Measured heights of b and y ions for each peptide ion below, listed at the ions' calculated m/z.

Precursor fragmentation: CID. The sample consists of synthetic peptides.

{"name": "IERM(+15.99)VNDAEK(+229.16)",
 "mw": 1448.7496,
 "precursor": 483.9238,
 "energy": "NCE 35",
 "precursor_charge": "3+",
 "mz": [243.134,253.163,273.639,288.681,323.173,346.195,376.276,380.195,399.235,403.216,437.708,452.750,473.227,505.318,537.748,546.270,576.355,604.319,645.339,668.840,691.382,759.382,874.409,945.446],
 "intensity": [5,7,2,7,2,10,62,12,5,12,76,90,48,100,26,2,17,17,7,2,12,5,2,2],
 "label": ["b2","y2^2","b4^2","y3^2","b5^2","y4^2","y1","b6^2","b3","y5^2","b7^2","y6^2","b8^2","y2","b9^2","b4","y3","y8^2","b5","y9^2","y4","b6","b7","b8"]}

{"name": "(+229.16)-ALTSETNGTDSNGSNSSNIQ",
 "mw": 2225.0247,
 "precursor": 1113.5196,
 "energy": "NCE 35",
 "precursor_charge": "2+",
 "mz": [374.203,414.291,515.339,548.267,602.371,662.310,731.414,806.364,832.461,920.407,946.504,1003.526,1007.439,1219.600,1223.513,1280.535,1306.632,1394.578,1420.675,1477.697,1495.625,1564.729,1678.772,1711.700,1765.804,1852.836,1966.879],
 "intensity": [8,15,23,8,15,15,54,23,54,23,100,23,62,62,8,38,31,23,54,23,23,23,23,8,15,15,15],
 "label": ["y3","b2","b3","y5","b4","y6","b5","y8","b6","y9","b7","b8","y10","b10","y12","y13","b11","y14","b12","b13","y15","b14","b15","y17","b16","b17","b18"]}

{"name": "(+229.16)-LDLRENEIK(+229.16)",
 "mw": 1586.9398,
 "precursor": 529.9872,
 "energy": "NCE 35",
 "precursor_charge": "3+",
 "mz": [343.254,364.237,376.276,458.281,485.780,489.360,550.301,565.840,571.365,606.843,618.402,623.354,732.445],
 "intensity": [1,2,6,58,1,5,4,100,1,1,1,2,1],
 "label": ["b1","b4^2","y1","b2","b6^2","y2","b7^2","y7^2","b3","b8^2","y3","y8^2","y4"]}

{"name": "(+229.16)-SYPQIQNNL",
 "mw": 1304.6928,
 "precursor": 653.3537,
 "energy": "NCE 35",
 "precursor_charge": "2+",
 "mz": [246.145,317.202,360.188,480.266,488.246,577.318,601.330,705.377,818.461,826.442,946.520,989.505,1060.562],
 "intensity": [6,4,19,100,44,1,21,35,91,71,54,4,21],
 "label": ["y2","b1","y3","b2","y4","b3","y5","b4","b5","y7","b6","y8","b7"]}

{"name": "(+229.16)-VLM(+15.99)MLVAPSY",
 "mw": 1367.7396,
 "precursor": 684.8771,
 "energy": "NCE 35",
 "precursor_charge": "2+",
 "mz": [269.113,329.239,366.166,437.203,442.323,536.271,589.358,649.356,720.399,833.483,932.551,1003.588],
 "intensity": [5,1,60,38,2,4,2,2,1,4,50,100],
 "label": ["y2","b1","y3","y4","b2","y5","b3","y6","b4","b5","b6","b7"]}